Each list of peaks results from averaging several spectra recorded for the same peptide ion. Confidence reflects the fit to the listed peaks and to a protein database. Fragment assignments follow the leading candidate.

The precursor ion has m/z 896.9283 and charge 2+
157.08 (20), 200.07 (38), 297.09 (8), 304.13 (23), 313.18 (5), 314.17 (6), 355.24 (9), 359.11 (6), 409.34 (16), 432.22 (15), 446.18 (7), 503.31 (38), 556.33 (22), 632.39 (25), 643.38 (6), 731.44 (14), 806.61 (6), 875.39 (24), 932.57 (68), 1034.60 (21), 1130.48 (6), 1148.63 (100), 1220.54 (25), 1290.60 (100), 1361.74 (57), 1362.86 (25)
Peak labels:
- 632.39: y5
- 731.44: y6 +V
- 875.39: y8 +GS
- 932.57: y9 +G
- 1148.63: y11 +DT
- 1361.74: y14 +AAA
- 304.13: b3 +TMA
- 432.22: b4 +Q
- 157.08: y1-H2O
- 1130.48: y11-H2O
- 556.33: b6-H2O
- 503.31: y4 or b5
- 1290.60: y13 or b14
- 1362.86: y14 isotope
Proposed peptide: TMAQAAADTGGSVETNLR
Match probability: 99%
Formula: C71H121N23O29S; Monoisotopic mass: 1791.8421 Da; Residues whose order the peaks leave open: T1-A3, D8-T9, G11-S12, E14-R18

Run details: Taxonomy: Zea mays. The peptide ions were fragmented by HCD. Fragment masses are of low resolution, good to about 0.5 m/z.